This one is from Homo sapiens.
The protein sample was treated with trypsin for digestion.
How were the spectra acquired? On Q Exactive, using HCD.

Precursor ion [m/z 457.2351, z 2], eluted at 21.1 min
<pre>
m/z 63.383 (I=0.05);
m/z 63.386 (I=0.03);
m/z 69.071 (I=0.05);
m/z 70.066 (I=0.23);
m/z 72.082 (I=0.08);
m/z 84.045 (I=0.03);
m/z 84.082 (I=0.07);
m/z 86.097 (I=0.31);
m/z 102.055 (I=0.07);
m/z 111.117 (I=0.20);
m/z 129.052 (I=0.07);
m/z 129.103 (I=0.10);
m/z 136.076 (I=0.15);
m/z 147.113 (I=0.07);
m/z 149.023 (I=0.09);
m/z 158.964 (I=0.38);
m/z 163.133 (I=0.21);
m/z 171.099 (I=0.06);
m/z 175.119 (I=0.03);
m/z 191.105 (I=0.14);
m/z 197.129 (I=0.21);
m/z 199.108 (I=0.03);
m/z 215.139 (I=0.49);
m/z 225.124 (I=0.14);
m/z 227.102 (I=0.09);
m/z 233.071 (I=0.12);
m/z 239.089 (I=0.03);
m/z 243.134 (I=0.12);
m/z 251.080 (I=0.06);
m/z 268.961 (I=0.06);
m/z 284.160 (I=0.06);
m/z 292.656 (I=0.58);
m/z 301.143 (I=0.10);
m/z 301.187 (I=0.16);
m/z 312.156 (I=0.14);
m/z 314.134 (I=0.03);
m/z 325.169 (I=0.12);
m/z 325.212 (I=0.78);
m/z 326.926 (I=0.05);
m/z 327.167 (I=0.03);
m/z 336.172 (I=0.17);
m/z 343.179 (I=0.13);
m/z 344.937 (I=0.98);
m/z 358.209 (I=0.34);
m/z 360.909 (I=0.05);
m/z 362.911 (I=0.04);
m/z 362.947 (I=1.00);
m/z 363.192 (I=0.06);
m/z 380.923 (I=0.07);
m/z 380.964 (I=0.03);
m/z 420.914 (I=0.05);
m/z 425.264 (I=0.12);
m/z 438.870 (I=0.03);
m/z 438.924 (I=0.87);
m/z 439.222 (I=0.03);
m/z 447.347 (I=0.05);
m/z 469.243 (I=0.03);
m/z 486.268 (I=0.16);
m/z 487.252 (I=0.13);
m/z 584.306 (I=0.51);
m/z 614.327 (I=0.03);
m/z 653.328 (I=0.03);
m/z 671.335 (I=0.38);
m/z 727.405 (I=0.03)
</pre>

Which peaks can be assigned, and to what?
292.656 (y6^2+); 584.306 (y6); 215.139 (a2); 671.335 (y7); 358.209 (y4); 86.097 (imm L/I); 70.066 (imm P); 336.172 (y7^2+); 301.187 (y3); 225.124 (b2-H2O); 312.156 (b3-H2O); 487.252 (y5); 243.134 (b2); 129.103 (y1-H2O); 102.055 (a1); 147.113 (y1); 84.082 (imm K-NH3); 284.160 (y3-NH3); 469.243 (y5-H2O); 327.167 (y7-H2O^2+); 653.328 (y7-H2O); 84.045 (imm E-H2O); 314.134 (SPE internal)

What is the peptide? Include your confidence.
#1 ELSPEGPGK | almost certain, 99%

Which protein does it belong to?
Protein scribble homolog (SCRIB, Q14160), residues 1230 to 1238.

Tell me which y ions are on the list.
y1, y3, y4, y5, y6 and y7.